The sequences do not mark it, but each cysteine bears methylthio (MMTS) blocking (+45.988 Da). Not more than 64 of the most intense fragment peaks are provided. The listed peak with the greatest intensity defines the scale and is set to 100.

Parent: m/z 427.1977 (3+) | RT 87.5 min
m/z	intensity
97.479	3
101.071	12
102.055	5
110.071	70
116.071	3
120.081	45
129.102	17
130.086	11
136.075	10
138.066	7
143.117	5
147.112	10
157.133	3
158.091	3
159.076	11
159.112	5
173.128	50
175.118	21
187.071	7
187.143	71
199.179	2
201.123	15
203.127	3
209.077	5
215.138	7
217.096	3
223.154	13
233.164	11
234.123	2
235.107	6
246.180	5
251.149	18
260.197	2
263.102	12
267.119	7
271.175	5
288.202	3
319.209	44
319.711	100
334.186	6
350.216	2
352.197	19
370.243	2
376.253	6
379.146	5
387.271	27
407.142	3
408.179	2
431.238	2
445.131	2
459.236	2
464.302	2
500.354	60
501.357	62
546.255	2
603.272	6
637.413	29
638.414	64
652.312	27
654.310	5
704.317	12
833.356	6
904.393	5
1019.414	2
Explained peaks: y1 at 147.112, y2 at 260.197, y4 at 546.255, y5 at 603.272, y6 at 704.317, y7 at 833.356, y8 at 904.393, y9 at 1019.414, y1-H2O at 129.102, y1-NH3 at 130.086, y7-H2O++ at 408.179, a2 at 233.164, imm(E) at 102.055, imm(H) at 110.071, imm(F) at 120.081
Hits:
  IFDAETGHCLK, 0.99
Share of listed intensity explained: 21%
Backbone bonds with an ion: 8 of 10
Organism: Saccharomyces cerevisiae
Residues whose order the peaks leave open: I1-F2, H8-C9

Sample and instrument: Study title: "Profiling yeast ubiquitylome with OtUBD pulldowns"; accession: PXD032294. The material is from Saccharomyces cerevisiae. Conditions of this sample: material: whole cell lysate, affinity pulldown eluate; medium: YPD; time: mid-exponential phase. Proteins were cut into peptides with trypsin. Acquisition was done on Q Exactive.